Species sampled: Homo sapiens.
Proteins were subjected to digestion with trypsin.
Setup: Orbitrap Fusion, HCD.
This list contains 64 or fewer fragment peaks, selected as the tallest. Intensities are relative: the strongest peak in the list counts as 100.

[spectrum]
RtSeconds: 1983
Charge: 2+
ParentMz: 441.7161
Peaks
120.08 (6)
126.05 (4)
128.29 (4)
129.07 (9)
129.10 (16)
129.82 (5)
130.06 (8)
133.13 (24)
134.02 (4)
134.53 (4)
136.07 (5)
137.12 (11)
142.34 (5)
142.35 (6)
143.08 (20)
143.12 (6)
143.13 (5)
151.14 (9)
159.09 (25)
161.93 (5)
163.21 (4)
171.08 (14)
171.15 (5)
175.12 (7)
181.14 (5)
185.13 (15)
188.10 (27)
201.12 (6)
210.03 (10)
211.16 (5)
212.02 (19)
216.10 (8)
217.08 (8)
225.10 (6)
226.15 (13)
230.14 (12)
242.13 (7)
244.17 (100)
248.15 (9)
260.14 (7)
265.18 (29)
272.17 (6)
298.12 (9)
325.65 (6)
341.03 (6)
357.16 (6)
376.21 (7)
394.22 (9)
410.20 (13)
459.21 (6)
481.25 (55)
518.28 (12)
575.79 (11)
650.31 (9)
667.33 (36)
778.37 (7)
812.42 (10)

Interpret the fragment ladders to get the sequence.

Charge 2+ and m/z 441.7161 put the neutral mass of the precursor at 881.418 Da.

From the C-terminus, the y series, with water plus one proton (19.018) as its origin:
y1 151.14: +132.12 = K(+4.03)
y2 265.18: +114.04 = N
y3 394.22: +129.04 = E
y4 481.25: +87.03 = S
y5 667.33: +186.08 = W
Beyond the last y ion, up to the whole peptide (MH+): 215.09 = possibly N + T, or Q + S

Putting the steps together: [gap 215.09]WSENK[+4.0251]. This is not a full sequence.

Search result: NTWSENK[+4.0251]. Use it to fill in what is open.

215.09 Da is NT, whose residues add up to 215.091.
Whole peptide: calculated 881.418 Da, measured 881.418.

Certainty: 99%
Ions assigned: y1 151.14, y2 265.18, y3 394.22, y4 481.25, y5 667.33, b2 216.10, y1-H2O 133.13, y2-NH3 248.15, y3-H2O 376.21, y5-NH3 650.31, y5-NH3++ 325.65, a2 188.10, W immonium 159.09